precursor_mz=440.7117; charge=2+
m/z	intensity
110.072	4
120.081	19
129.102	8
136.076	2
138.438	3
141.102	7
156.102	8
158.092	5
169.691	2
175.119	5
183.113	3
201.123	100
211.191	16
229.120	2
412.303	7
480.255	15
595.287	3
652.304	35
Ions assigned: a2 201.12 | y6 652.30 | F immonium 120.08 | y4 480.26 | y1 175.12 | y1-NH3 158.09 | y5 595.29 | b2 229.12
Interpretation: DIGDFSAR
Match confidence: 0.99
Mods: none; Monoisotopic mass: 879.4086 Da; Intensity explained: 75%; Bond coverage: 4 of 7; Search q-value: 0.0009; From protein: Uncharacterized ABC transporter ATP-binding protein YwjA (ywjA, P45861); Stretches of unproven order: D1-I2, F5-A7

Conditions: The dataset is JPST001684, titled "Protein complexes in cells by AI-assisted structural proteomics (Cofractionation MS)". The sample was prepared from Bacillus subtilis subsp. subtilis str. 168. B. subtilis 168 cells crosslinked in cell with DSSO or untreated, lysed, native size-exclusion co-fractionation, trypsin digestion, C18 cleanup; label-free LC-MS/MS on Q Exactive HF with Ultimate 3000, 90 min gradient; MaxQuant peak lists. The protease used was trypsin.